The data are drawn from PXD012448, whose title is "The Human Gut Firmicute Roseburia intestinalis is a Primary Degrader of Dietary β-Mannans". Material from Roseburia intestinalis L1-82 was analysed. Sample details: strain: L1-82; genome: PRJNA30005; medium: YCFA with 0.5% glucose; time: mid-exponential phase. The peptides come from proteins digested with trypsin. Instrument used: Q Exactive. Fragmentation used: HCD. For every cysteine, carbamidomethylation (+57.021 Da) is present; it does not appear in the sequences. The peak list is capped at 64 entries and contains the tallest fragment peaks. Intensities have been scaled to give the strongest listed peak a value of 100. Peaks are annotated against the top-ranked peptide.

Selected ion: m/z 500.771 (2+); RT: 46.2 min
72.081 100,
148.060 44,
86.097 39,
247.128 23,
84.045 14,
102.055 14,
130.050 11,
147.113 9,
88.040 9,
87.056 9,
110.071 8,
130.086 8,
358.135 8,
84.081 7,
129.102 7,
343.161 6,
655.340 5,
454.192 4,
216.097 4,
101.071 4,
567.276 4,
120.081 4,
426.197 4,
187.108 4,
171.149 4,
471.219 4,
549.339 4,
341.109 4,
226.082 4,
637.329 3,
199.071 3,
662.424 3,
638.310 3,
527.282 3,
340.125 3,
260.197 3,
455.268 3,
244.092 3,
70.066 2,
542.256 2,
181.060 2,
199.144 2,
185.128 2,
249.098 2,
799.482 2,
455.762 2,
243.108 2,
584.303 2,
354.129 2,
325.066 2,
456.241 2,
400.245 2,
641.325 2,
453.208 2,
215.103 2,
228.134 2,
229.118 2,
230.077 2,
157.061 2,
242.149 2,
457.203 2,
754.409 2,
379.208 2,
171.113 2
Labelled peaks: 148.060 y1 +E; 247.128 y2 +V; 243.108 b2 +QN; 358.135 b3 +D; 471.219 b4 +I; 584.303 b5 +L; 655.340 b6 +A; 754.409 b7 +V; 130.050 y1-H2O; 229.118 y2-H2O; 226.082 b2-NH3; 340.125 b3-H2O; 341.109 b3-NH3; 453.208 b4-H2O; 454.192 b4-NH3; 567.276 b5-NH3; 637.329 b6-H2O; 638.310 b6-NH3; 101.071 a1; 171.113 int AV; 171.149 int VV-CO; 185.128 int LA; 199.144 int VV; 230.077 int ND; 343.161 int NDI; 72.081 imm(V); 84.045 imm(E-H2O); 86.097 imm(L/I); 87.056 imm(N); 88.040 imm(D); 102.055 imm(E)
First choice: QNDILAVVE
Confidence: high, 99%
Other candidates: nothing close
Mods: none
Calculated mass: 999.5237 Da
Intensity explained: 75%
Bond coverage: 7 of 8
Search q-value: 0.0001
Protein: Co-chaperonin GroES (groS, C7GCT7)
Position in protein: 86-94
Species: Roseburia intestinalis
Residues the ladder does not order: Q1-N2